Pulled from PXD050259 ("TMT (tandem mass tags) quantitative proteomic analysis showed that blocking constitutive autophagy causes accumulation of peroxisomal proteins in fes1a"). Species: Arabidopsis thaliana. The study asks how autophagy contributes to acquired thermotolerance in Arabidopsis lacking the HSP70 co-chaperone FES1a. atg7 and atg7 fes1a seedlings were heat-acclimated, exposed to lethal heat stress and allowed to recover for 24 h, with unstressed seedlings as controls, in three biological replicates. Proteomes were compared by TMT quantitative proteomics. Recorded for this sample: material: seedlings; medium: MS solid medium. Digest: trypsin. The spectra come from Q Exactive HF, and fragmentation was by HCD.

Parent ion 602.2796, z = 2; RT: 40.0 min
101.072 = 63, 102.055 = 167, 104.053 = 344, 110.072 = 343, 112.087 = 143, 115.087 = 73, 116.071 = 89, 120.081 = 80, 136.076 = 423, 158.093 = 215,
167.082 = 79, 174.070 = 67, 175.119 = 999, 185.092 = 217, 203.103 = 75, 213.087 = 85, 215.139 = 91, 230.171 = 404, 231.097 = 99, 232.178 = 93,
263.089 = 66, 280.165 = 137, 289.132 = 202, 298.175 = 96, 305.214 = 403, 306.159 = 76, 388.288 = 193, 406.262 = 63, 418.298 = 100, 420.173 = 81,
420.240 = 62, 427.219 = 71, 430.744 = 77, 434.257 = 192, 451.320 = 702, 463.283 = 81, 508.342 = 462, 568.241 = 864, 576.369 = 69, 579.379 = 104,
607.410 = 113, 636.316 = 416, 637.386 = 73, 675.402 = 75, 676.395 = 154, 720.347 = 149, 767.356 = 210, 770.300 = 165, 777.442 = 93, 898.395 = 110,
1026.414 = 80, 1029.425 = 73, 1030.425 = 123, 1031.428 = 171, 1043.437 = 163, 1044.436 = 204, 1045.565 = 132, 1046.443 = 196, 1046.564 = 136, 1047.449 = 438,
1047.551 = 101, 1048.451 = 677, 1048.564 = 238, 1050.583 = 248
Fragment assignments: y1 (175.119), y4 (568.241), b3 (636.316), tag ion (305.214), Imm-M (104.053), y1-NH3 (158.093), b4 (767.356), y2-NH3 (289.132), b1 (434.257), Imm-E (102.055), y6 (770.300), Imm-R-NH3 (112.087), b5 (898.395), y3-NH3 (420.173), y2 (306.159), a1 (406.262)
Candidate: [+304.2071]-ESDMMMR (almost certain)
Monoisotopic mass: 1202.5418 Da | Precursor mass error: +2.3 ppm | Matched intensity: 36% | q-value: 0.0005 | Measured neutral mass: 1202.545 Da | Order taken from the database: S2-D3